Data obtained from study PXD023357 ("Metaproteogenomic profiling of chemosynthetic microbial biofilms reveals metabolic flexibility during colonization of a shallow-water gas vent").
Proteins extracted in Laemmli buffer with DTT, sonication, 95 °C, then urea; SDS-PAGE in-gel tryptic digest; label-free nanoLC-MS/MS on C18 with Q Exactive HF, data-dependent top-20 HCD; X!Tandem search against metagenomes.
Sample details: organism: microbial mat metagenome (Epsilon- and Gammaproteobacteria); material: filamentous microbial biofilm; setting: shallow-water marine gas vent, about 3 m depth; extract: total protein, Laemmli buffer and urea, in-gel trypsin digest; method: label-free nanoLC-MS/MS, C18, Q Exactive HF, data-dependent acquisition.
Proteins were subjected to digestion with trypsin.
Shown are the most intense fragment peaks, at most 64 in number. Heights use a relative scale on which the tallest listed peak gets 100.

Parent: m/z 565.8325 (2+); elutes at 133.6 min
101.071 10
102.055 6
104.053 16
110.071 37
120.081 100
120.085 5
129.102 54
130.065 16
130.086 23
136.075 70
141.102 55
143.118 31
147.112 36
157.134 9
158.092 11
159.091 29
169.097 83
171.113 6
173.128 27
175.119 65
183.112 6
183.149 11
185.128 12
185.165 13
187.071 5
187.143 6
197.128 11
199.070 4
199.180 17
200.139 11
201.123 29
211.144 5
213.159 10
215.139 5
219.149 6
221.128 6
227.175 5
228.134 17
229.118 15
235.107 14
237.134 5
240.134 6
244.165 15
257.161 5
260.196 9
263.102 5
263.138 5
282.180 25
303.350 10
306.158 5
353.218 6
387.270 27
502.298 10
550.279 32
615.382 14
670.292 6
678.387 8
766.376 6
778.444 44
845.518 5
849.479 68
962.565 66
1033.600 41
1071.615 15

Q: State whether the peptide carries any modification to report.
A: Negative.

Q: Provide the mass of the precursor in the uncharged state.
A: 1129.650 Da, the result of (m/z minus 1.00728) times 2.

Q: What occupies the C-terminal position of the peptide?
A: Arginine, symbol R.

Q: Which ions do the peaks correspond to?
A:
y1 +R	175.119
y3 +IV	387.270
y4 +D	502.298
y5 +L	615.382
y6 +Y	778.444
y7 +A	849.479
y8 +L	962.565
y9 +A	1033.600
b2 +PA	169.097
b3 +L	282.180
b4 +A	353.218
y1-NH3	158.092
y2-NH3	257.161
a2	141.102
AL-CO internal	157.134
AL internal	185.128
IV-CO internal	185.165
LD-CO internal	201.123
IV internal	213.159
LD internal	229.118
AY internal	235.107
immonium Y	136.075

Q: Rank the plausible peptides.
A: PALAYLDIVR (0.99)

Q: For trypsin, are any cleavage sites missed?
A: Zero.

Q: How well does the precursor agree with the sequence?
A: Error in ppm: +0.8 (calculated m/z 565.8320).